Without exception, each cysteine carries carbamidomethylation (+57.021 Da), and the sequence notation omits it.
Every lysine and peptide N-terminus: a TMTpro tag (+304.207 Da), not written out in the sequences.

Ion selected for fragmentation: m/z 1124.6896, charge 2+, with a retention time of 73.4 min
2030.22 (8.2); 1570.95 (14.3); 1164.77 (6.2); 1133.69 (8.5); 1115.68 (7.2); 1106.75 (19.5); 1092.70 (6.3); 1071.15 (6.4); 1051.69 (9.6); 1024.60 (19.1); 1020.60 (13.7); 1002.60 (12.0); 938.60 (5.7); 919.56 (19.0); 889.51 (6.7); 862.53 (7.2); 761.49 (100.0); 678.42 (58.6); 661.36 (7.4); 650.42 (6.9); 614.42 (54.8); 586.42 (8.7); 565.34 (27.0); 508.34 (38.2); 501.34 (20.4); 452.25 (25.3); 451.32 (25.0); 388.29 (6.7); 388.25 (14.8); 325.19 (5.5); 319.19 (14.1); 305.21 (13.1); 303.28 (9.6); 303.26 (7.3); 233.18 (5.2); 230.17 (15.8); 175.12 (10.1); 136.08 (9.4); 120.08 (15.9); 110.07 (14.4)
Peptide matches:
- M[+15.9949]LLPNILLTGTPGVGK (confidence 0.99)
Modifications: oxidation on M1
Error: +5.6 ppm
Intensity explained: 71%
Protein match: Adenylate kinase isoenzyme 6 (AK6, Q9Y3D8)
Precursor neutral mass: 2247.365 Da
Order taken from the database: P4-N5, P12-V14
Fragment ions:
| m/z | ion |
|---|---|
| 451.32 | y1 |
| 508.34 | y2 |
| 761.49 | y5 |
| 862.53 | y6 |
| 919.56 | y7 |
| 1020.60 | y8 |
| 1133.69 | y9 |
| 1570.95 | y13 |
| 452.25 | b1 |
| 565.34 | b2 |
| 678.42 | b3 |
| 889.51 | b5 |
| 1002.60 | b6 |
| 1115.68 | b7 |
| 501.34 | b2-64 |
| 614.42 | b3-64 |
| 938.60 | b6-64 |
| 1051.69 | b7-64 |
| 1164.77 | b8-64 |
| 650.42 | a3 |
| 325.19 | internal LPN |
| 305.21 | intact tag |

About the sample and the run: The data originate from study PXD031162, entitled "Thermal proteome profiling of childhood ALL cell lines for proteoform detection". The sample was obtained from Homo sapiens. Proteolysis was carried out with trypsin. The instrument in this experiment was Q Exactive HF; ions were fragmented by HCD.